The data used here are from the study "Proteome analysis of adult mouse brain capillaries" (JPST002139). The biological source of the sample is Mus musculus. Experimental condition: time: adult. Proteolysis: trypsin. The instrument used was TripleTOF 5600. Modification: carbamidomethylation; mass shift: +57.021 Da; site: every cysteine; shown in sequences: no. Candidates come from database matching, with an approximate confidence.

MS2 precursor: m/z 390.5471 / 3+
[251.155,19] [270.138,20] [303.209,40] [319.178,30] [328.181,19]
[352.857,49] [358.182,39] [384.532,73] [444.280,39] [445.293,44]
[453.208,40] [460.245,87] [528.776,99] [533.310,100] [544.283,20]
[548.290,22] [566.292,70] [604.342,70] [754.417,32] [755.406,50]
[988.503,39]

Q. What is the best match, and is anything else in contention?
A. LHDSLATERK
Estimated confidence: confident

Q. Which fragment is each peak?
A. 533.310 [y4]; 528.776 [y9²⁺]; 460.245 [y8²⁺]; 566.292 [b5]; 604.342 [y5]; 303.209 [y2]; 453.208 [b4]

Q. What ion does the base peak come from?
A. m/z 533.310: y4, the last 4 residues (TERK), charge 1+.

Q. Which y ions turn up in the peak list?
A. y2, y4, y5, y8 and y9.